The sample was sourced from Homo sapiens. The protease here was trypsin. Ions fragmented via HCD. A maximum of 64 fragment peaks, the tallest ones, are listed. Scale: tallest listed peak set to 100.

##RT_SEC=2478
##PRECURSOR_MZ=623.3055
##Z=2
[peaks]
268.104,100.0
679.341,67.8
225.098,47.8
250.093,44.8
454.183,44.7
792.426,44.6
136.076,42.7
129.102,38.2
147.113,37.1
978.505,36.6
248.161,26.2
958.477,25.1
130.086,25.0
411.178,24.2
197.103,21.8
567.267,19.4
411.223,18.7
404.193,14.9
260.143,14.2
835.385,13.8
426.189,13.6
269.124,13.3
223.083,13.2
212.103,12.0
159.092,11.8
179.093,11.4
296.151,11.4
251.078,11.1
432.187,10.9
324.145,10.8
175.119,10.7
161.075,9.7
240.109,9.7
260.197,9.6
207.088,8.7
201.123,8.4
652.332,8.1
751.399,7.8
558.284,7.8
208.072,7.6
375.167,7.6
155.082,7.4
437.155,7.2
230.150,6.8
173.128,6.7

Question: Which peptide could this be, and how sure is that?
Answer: [Carbamyl]-SHWLGPNYTK
Estimated confidence: 99%

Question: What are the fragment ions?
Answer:
129.10,y1-H2O
130.09,y1-NH3
136.08,immonium Y
147.11,y1
155.08,int GP
159.09,immonium W
212.10,int PN
230.15,y2-H2O
240.11,a2
248.16,y2
250.09,b2-H2O
268.10,b2
269.12,int GPN
296.15,int HW-CO
324.15,int HW
375.17,int PNY
411.22,y3
426.19,a3
432.19,int GPNY
454.18,b3
558.28,y9^2+
567.27,b4
679.34,y6
792.43,y7
835.39,b7
978.51,y8